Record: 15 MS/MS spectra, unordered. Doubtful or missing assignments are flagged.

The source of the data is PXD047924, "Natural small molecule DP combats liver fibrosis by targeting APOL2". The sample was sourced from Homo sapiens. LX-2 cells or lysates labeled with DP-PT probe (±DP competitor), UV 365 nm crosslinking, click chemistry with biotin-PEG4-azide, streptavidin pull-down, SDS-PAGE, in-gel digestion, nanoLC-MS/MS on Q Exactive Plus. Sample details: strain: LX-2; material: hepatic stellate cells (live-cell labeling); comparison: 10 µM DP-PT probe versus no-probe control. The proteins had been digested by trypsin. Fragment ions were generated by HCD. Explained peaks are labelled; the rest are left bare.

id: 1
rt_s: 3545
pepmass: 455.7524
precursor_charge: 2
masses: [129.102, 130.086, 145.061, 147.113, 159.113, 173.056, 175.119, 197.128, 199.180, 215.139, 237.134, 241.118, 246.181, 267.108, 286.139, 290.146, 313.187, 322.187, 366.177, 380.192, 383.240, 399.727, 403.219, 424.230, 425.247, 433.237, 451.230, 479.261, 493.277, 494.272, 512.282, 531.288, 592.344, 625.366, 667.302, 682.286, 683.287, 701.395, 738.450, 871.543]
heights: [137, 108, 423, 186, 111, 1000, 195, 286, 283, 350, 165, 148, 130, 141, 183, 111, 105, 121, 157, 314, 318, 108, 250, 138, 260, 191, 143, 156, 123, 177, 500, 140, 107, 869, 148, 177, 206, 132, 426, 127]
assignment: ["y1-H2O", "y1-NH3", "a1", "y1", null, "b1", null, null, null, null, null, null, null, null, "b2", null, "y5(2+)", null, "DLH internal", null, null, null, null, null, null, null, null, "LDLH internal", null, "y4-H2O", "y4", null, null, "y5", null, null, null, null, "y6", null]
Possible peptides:
* [Carbamyl]-ELLDLHK | 0.90
Mods: carbamylation on the N-terminus | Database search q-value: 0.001 | Order not shown by the fragments: D4-H6

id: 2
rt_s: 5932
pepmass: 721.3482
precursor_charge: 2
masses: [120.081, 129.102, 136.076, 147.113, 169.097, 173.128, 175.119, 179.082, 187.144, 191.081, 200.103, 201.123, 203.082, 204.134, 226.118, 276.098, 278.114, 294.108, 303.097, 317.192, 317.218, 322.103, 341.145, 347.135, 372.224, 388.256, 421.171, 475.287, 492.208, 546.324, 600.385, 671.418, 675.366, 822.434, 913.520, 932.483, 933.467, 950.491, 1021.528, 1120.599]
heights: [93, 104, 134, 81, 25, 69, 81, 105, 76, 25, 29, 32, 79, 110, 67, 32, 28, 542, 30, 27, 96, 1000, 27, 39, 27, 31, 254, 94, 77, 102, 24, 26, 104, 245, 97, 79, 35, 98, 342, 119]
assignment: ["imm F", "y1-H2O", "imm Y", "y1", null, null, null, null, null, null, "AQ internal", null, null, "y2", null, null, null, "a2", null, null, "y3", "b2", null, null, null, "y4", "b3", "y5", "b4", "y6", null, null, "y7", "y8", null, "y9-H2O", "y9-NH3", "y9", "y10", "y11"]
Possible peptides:
* [Carbamyl]-DYVAQFEASALGK | 0.85
* none of these | 0.15
Mods: carbamylation on the N-terminus | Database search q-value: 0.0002 | Order not shown by the fragments: D1-Y2

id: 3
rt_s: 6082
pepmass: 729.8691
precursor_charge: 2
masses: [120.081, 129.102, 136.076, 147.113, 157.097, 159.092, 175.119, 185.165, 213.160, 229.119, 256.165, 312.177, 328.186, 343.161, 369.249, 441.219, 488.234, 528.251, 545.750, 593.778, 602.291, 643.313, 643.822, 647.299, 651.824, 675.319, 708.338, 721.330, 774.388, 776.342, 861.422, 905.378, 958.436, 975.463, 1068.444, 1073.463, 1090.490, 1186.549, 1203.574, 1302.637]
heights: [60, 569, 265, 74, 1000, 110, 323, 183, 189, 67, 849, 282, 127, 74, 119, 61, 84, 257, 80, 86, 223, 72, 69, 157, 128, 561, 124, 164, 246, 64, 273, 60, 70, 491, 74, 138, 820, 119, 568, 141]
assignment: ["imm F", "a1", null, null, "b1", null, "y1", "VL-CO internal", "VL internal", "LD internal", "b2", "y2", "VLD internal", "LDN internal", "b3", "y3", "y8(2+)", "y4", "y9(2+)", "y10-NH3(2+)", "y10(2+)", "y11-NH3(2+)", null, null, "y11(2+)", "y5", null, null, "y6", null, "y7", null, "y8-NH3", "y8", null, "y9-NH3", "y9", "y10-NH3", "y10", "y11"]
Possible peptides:
* [Carbamyl]-IVLDNSVFSEHR | 0.85
* none of these | 0.15
Mods: carbamylation on the N-terminus | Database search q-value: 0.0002 | Order not shown by the fragments: none

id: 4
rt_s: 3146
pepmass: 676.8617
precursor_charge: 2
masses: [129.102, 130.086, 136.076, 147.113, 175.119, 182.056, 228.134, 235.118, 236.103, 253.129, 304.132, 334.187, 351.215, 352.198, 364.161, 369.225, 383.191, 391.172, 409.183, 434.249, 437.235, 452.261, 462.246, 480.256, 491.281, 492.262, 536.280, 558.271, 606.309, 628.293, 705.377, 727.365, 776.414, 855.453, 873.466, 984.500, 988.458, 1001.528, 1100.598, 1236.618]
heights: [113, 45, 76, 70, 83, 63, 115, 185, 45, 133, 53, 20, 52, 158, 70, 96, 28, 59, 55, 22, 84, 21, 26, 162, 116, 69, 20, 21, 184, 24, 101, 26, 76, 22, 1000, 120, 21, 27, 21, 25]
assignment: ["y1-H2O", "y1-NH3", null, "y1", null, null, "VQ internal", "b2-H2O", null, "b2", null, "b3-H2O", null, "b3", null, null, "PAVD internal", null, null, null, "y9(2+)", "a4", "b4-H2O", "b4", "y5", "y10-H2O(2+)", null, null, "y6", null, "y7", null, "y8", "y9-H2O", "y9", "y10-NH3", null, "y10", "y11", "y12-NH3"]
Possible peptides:
* VH[Oxidation]VQPAVDTSGVK | 0.75
* none of these | 0.25

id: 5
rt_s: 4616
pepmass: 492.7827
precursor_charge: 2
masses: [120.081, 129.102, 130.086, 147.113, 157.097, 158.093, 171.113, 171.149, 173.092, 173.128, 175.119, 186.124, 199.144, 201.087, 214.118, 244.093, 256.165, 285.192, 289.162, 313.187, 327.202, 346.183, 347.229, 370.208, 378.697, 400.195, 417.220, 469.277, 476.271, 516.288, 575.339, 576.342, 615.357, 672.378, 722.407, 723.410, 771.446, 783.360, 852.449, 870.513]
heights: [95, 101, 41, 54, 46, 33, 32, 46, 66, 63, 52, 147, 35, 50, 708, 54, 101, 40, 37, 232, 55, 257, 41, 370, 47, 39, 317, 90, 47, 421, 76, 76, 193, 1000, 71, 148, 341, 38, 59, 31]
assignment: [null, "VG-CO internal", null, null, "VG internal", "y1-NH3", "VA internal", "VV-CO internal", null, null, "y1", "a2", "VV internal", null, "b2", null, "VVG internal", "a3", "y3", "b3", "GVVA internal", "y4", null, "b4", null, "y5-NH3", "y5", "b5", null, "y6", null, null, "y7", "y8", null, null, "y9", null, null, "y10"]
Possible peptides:
* [Carbamyl]-AVVGVVAGGGR | 0.90
Mods: carbamylation on the N-terminus | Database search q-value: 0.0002 | Order not shown by the fragments: none

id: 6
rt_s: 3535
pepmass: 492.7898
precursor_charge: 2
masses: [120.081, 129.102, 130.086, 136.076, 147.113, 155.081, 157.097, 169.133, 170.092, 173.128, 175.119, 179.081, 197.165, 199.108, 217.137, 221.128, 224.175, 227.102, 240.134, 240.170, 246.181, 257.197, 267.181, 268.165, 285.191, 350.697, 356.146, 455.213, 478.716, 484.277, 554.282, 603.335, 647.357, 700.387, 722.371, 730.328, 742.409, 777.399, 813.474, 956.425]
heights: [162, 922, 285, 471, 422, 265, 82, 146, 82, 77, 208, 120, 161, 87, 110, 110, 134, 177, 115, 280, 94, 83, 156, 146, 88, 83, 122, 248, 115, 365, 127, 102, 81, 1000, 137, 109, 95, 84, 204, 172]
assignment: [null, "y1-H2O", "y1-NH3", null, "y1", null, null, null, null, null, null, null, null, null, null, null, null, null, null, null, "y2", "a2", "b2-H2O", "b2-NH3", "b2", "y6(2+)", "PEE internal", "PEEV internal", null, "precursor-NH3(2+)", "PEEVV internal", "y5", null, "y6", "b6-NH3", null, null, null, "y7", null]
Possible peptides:
* [Carbamyl]-KLPEEVVK | 0.90
Mods: carbamylation on the N-terminus | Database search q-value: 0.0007 | Order not shown by the fragments: E4-V6

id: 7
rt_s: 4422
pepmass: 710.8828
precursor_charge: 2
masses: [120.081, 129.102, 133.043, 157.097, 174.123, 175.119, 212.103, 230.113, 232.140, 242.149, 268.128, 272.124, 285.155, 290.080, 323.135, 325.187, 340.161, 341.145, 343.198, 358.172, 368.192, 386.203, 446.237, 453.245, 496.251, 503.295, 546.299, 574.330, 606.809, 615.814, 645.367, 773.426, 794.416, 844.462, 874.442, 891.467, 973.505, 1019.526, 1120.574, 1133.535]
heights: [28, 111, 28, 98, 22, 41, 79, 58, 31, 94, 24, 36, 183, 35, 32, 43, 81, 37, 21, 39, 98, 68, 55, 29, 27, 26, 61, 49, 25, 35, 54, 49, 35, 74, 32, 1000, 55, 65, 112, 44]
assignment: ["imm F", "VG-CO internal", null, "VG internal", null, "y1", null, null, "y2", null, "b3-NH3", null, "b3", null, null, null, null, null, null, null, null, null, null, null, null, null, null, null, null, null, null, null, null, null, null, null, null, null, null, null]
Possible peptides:
* QVGLMVQERFGR isolated at M+1 | 0.55
* none of these | 0.45

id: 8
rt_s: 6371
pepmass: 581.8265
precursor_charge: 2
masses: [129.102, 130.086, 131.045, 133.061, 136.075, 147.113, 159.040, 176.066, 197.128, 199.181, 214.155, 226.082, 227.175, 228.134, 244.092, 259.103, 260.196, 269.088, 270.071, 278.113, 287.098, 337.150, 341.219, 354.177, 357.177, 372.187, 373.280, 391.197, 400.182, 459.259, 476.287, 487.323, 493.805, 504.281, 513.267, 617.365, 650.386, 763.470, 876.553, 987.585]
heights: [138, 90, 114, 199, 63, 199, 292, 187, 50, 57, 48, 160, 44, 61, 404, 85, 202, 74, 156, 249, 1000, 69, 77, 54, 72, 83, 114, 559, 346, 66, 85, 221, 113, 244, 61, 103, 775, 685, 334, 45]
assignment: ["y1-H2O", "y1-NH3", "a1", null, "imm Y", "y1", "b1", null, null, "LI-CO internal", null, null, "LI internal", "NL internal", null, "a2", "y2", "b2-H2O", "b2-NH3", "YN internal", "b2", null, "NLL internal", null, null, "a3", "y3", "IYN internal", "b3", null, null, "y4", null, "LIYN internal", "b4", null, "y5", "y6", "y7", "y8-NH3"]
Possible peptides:
* [Carbamyl]-DQLIYNLLK | 0.85
* none of these | 0.15
Mods: carbamylation on the N-terminus | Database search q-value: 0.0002 | Order not shown by the fragments: none

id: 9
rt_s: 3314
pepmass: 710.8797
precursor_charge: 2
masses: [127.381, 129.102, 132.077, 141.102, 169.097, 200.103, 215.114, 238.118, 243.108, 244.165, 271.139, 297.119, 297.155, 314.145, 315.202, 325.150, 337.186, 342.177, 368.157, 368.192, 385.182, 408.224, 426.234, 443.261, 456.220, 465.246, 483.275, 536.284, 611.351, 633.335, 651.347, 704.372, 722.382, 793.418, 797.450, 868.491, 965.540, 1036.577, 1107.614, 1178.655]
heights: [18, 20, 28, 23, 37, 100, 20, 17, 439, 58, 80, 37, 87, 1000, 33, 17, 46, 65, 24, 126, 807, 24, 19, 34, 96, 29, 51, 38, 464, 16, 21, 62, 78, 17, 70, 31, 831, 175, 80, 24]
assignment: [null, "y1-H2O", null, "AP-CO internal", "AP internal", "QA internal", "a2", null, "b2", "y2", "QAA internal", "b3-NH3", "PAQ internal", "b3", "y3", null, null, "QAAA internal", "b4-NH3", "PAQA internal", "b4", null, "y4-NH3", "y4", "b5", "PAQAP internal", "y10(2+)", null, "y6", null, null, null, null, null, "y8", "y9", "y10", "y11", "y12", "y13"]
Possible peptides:
* [Carbamyl]-AQAAAPASVPAQAPK | 0.90
Mods: carbamylation on the N-terminus | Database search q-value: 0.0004 | Order not shown by the fragments: A1-Q2, S8-V9, P10-A11, P14-K15

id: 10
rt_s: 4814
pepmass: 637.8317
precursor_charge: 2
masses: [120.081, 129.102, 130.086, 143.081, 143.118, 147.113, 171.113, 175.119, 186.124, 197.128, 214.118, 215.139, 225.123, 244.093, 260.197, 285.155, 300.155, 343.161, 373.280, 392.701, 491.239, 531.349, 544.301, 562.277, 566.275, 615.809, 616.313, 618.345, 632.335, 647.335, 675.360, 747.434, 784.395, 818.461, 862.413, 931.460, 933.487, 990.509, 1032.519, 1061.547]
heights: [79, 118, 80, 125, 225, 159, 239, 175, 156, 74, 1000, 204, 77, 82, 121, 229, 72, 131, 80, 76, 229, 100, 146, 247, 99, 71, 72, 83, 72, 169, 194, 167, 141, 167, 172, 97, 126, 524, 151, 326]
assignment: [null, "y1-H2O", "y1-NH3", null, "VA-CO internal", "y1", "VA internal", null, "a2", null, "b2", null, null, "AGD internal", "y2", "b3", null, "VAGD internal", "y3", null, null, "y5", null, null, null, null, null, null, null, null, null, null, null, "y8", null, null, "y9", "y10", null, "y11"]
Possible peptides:
* [Carbamyl]-AVAGDASESALLK | 0.80
* none of these | 0.20

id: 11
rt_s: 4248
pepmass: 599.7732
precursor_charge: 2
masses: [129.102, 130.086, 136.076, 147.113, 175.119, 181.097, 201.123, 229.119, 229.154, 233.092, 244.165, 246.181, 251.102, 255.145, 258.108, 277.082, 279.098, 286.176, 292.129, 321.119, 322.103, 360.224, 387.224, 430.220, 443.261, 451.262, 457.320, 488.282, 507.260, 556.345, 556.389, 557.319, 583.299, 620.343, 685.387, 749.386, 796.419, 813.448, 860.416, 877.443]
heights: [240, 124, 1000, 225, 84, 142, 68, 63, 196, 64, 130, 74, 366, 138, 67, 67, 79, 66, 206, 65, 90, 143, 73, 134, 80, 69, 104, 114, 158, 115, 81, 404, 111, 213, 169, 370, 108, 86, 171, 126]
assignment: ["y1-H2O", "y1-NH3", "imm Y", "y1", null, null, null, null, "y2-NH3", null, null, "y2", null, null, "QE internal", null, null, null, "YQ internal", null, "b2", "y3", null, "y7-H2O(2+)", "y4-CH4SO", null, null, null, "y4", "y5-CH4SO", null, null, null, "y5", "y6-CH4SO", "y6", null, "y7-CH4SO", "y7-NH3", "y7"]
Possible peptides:
* [Carbamyl]-DYQELM[Oxidation]NVK | 0.80
* none of these | 0.20

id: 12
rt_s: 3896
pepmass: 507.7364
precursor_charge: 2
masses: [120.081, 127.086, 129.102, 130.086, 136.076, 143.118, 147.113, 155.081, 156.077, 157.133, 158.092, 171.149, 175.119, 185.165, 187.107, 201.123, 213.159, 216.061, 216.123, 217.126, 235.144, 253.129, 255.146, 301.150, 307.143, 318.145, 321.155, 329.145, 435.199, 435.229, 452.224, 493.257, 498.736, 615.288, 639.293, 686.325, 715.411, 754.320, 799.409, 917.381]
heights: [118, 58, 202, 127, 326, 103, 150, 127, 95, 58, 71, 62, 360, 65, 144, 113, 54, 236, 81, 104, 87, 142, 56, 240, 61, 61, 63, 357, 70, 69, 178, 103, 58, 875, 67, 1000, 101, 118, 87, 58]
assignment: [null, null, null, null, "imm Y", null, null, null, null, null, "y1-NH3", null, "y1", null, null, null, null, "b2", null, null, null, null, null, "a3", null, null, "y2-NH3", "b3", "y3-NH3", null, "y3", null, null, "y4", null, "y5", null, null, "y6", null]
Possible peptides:
* [Carbamyl]-GDLAYNYR | 0.90
Mods: carbamylation on the N-terminus | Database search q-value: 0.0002 | Order not shown by the fragments: G1-D2, N6-Y7

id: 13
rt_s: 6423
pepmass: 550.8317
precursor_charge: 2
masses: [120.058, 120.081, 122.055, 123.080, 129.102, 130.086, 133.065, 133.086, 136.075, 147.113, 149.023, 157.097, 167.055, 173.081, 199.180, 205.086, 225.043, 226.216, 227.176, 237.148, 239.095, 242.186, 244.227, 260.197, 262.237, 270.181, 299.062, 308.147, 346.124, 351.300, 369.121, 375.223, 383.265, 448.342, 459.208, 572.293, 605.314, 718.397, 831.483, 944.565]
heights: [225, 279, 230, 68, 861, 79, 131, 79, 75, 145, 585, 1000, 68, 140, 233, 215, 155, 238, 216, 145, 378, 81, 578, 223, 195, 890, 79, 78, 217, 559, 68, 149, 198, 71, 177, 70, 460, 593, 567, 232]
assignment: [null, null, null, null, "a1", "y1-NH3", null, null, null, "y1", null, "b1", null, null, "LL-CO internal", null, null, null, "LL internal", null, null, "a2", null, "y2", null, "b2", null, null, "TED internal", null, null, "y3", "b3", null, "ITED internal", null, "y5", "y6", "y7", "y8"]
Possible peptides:
* [Carbamyl]-ILLITEDLK | 0.90
Mods: carbamylation on the N-terminus | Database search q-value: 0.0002 | Order not shown by the fragments: T5-E6

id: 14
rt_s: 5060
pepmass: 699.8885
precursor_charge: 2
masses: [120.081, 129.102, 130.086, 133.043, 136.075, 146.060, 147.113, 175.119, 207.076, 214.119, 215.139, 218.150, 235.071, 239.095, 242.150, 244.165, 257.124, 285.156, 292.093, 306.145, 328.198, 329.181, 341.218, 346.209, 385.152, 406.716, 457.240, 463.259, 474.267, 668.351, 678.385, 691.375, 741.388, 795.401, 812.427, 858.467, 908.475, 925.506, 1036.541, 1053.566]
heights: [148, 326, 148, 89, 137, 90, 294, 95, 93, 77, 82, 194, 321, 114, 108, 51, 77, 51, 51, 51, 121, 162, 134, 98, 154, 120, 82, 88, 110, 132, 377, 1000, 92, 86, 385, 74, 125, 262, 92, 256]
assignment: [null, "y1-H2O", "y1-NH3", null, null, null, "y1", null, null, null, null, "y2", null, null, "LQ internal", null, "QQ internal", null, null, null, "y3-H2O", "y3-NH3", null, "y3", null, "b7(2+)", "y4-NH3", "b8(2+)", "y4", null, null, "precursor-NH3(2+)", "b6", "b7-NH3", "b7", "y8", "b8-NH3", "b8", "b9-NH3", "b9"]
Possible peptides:
* [Carbamyl]-RVELEAALQQAK | 0.75
* none of these | 0.25

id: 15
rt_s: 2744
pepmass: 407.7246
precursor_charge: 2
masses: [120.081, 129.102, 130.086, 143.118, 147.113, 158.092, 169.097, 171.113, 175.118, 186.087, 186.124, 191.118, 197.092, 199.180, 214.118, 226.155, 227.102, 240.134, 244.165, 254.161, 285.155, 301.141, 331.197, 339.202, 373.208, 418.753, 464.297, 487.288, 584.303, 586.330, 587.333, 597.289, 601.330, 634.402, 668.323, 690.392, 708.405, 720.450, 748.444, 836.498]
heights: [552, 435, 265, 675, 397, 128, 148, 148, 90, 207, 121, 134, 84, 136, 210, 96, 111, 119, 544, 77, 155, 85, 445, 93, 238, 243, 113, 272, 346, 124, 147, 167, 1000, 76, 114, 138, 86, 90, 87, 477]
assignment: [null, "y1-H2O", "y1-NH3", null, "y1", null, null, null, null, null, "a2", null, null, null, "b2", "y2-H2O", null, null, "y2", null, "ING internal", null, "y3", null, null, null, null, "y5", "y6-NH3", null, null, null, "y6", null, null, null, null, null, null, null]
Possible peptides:
* [Carbamyl]-GINGVSPK | 0.80
* none of these | 0.20